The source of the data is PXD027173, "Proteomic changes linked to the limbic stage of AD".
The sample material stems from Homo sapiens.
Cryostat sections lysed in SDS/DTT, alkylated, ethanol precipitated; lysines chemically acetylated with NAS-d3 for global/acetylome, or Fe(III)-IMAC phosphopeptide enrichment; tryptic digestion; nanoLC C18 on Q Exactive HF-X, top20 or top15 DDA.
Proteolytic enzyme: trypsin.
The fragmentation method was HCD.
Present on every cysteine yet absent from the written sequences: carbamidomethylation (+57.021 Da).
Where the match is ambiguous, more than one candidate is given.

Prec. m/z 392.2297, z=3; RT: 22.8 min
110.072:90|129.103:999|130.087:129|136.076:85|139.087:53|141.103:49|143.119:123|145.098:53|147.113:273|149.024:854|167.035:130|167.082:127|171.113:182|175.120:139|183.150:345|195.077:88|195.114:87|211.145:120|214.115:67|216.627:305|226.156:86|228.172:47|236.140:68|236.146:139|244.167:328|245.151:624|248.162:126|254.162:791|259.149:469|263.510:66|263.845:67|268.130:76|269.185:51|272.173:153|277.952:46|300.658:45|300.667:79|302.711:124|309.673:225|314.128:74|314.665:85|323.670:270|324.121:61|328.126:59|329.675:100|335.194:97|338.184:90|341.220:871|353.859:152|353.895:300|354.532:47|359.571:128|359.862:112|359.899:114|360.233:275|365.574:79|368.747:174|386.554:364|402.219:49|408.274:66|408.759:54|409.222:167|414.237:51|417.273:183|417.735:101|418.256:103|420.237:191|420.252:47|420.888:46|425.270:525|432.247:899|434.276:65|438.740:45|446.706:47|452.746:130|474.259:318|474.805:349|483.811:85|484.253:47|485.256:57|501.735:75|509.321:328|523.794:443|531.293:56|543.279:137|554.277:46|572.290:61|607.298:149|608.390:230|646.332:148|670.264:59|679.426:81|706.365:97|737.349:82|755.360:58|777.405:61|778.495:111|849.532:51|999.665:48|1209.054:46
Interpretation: KVAVVRT(+79.97)PPK
ID confidence: near certain
Calculated mass: 1173.6635 Da | Error: +3.2 ppm | Intensity explained: 36% | Protein: Microtubule-associated protein tau (MAPT, P10636) | Species: Homo sapiens
Labelled peaks:
129.103 → y1-18
130.087 → y1-17
141.103 → b3-18^2
147.113 → y1
171.113 → y3^2
211.145 → b2-17
226.156 → y2-18
228.172 → b2
244.167 → y2
341.220 → y3
359.571 → prec-98^3
368.747 → b7-98^2
386.554 → prec-17^3
409.222 → b7-17^2
417.273 → b8-98^2
417.735 → b7^2
425.270 → y8-98^2
438.740 → y7^2
474.259 → y8^2
474.805 → y9-98^2
523.794 → y9^2
679.426 → y6-98
777.405 → y6
778.495 → y7-98
849.532 → y8-98